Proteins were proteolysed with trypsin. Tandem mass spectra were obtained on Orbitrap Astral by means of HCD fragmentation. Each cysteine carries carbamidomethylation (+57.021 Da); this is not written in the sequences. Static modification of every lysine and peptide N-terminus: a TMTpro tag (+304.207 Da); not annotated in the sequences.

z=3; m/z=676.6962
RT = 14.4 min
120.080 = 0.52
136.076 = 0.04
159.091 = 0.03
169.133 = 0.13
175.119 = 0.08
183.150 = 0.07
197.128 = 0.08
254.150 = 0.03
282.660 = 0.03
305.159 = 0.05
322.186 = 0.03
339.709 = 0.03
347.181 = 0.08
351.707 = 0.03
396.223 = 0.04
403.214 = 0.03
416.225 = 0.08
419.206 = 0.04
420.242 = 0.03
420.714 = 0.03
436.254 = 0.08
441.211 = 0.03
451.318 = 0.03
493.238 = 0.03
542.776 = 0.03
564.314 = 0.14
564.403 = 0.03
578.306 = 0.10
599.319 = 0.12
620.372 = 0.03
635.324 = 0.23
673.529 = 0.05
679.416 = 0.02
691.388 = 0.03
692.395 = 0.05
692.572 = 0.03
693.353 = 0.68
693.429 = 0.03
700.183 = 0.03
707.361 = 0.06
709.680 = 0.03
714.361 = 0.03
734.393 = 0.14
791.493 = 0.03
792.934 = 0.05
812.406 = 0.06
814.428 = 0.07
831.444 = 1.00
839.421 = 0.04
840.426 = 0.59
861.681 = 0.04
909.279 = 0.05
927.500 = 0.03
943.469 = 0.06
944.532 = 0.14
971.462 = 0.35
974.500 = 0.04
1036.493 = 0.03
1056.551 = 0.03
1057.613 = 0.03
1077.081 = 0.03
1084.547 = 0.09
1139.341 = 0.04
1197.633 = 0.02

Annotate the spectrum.
* 831.444 = y8
* 693.353 = b3
* 840.426 = b4
* 120.080 = imm. F
* 971.462 = b5
* 635.324 = y6
* 944.532 = y9
* 734.393 = y7
* 564.314 = b2
* 169.133 = int PV-CO
* 578.306 = y5
* 1084.547 = b6
* 175.119 = y1
* 416.225 = y8^2
* 436.254 = b1
* 197.128 = int PV
* 814.428 = y8-NH3
* 943.469 = a5
* 305.159 = y2-NH3
* 396.223 = int PVGAA
* 419.206 = y3-NH3
* 1057.613 = y10
* 322.186 = y2
* 254.150 = int PVG
* 1056.551 = a6
* 927.500 = y9-NH3
* 1197.633 = b7

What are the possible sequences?
- MQEFMILPVGAANFR (very high)